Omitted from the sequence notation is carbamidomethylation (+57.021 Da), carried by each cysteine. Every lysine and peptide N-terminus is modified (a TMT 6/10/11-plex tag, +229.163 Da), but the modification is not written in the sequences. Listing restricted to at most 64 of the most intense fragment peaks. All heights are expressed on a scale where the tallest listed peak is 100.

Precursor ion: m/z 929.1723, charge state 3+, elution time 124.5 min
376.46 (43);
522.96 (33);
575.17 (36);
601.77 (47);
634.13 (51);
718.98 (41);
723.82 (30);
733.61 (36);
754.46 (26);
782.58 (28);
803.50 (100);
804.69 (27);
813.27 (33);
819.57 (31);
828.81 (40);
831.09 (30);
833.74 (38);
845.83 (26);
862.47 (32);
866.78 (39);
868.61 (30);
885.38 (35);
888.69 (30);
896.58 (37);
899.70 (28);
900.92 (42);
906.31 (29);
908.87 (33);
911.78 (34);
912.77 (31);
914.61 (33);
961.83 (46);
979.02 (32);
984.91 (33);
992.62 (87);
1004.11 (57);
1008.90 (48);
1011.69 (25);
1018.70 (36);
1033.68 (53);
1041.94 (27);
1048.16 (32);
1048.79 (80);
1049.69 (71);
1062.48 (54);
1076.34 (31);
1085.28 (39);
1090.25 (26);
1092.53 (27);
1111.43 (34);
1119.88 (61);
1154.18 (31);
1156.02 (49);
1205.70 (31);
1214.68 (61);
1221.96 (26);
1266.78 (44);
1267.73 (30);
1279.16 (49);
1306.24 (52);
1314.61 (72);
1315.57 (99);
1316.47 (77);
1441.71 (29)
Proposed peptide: ANCIDSTASAEAVFASEVKK (prob. 99%)
Chemical formula: C112[13C]12H204N27[15N]3O39S
Backbone bonds with an ion: 9 of 19
Protein match: rRNA 2'-O-methyltransferase fibrillarin (FBL, P22087)
Fragment annotation:
- 376.46: y1
- 522.96: y10+++
- 733.61: y2
- 803.50: b5
- 804.69: b5 isotope
- 862.47: y12++
- 961.83: y4
- 1048.79: y5
- 1062.48: b8
- 1119.88: y6
- 1205.70: b19++
- 1266.78: y7
- 1267.73: y7 isotope

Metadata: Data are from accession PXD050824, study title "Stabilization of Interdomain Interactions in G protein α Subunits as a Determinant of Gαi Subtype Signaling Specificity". The sample under study is from Homo sapiens. enzyme=trypsin. Mass spectrometer: Orbitrap Fusion. Fragmentation method: CID. MS2 resolution: low (0.5 m/z tolerance).